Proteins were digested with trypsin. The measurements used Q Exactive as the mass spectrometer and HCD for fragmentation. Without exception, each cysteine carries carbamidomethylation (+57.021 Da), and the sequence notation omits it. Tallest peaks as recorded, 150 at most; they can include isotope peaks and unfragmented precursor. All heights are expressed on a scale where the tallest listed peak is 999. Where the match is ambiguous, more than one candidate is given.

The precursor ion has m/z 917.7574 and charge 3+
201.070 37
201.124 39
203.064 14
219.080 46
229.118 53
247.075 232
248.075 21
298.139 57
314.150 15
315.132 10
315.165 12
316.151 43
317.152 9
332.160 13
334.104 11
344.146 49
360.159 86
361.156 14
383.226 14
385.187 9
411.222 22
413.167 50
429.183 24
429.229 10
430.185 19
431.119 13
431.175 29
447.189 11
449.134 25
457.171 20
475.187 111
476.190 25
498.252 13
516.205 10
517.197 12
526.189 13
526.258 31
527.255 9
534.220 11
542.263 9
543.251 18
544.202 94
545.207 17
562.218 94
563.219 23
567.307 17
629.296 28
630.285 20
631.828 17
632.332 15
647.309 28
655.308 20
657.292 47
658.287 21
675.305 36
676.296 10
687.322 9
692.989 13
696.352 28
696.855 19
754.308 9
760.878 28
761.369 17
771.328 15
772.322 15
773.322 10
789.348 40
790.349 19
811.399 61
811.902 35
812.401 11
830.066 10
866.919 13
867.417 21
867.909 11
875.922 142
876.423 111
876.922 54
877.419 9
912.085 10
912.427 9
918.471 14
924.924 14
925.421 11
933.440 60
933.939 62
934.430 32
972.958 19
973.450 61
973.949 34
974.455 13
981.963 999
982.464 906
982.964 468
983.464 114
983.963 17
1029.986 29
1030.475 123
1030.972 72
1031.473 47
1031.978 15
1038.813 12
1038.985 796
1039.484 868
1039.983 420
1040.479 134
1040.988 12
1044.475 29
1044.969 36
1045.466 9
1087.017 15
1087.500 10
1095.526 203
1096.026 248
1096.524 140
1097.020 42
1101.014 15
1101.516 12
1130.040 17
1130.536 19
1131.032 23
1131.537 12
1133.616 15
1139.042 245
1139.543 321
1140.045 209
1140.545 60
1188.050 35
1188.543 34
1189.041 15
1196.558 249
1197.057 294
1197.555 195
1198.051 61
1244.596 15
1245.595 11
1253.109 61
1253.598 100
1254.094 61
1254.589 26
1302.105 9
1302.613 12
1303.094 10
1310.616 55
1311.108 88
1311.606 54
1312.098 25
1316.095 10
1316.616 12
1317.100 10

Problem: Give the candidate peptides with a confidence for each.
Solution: MDLDSINPDETEEEFQNRVNSIR
Confidence: 0.99

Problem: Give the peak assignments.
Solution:
ion	m/z
SI internal	201.124
a2	219.080
DL internal	229.118
b2	247.075
LDS-H2O internal	298.139
SIN internal	315.165
LDS internal	316.151
LDS internal 13C	317.152
a3	332.160
DLD internal	344.146
b3	360.159
DLDS internal	431.175
a4	447.189
b4-H2O	457.171
b4	475.187
b4 13C	476.190
a5	534.220
b5-H2O	544.202
b5-H2O 13C	545.207
b5	562.218
b5 13C	563.219
y9++	567.307
y10++	631.828
y10++ 13C	632.332
a6	647.309
b6-H2O	657.292
b6	675.305
y11++	696.352
y11++ 13C	696.855
y12++	760.878
b7-H2O	771.328
b7-NH3	772.322
b7-NH3 13C	773.322
b7	789.348
b7 13C	790.349
y13++	811.399
y13++ 13C	811.902
y13++ 13C2	812.401
y14-H2O++	866.919
y14-NH3++	867.417
y14++	875.922
y14++ 13C	876.423
y14++ 13C2	876.922
y14++ 13C3	877.419
p-NH3+++	912.085
p-NH3+++ 13C	912.427
y15-NH3++	924.924
y15-NH3++ 13C	925.421
y15++	933.440
y15++ 13C	933.939
y16-H2O++	972.958
y16-NH3++	973.450
y16-NH3++ 13C	973.949
y16-NH3++ 13C2	974.455
y16++	981.963
y16++ 13C	982.464
y16++ 13C2	982.964
y16++ 13C3	983.464
y17-H2O++	1029.986
y17-NH3++	1030.475
y17-NH3++ 13C	1030.972
y17-NH3++ 13C2	1031.473
y17-NH3++ 13C3	1031.978
y17++	1038.985
y17++ 13C	1039.484
y17++ 13C2	1039.983
y17++ 13C3	1040.479
y18-NH3++	1087.017
y18++	1095.526
y18++ 13C	1096.026
y18++ 13C2	1096.524
y18++ 13C3	1097.020
y19-H2O++	1130.040
y19-H2O++ 13C	1130.536
y19-H2O++ 13C2	1131.032
y19-H2O++ 13C3	1131.537
y9	1133.616
y19++	1139.042
y19++ 13C	1139.543
y19++ 13C2	1140.045
y19++ 13C3	1140.545
y20-NH3++	1188.050
y20-NH3++ 13C	1188.543
y20-NH3++ 13C2	1189.041
y20++	1196.558
y20++ 13C	1197.057
y20++ 13C2	1197.555
y20++ 13C3	1198.051
y21-NH3++	1244.596
y21++	1253.109
y22-NH3++	1302.105
y22-NH3++ 13C	1302.613
y22++	1310.616
y22++ 13C	1311.108
y22++ 13C2	1311.606
y22++ 13C3	1312.098

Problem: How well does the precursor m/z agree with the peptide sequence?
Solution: The m/z calculates to 917.7557, so the error is +1.8 ppm.

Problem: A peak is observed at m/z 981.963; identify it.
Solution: Assignment for m/z 981.963: y16++, i.e. the last 16 residues (PDETEEEFQNRVNSIR), charge 2+.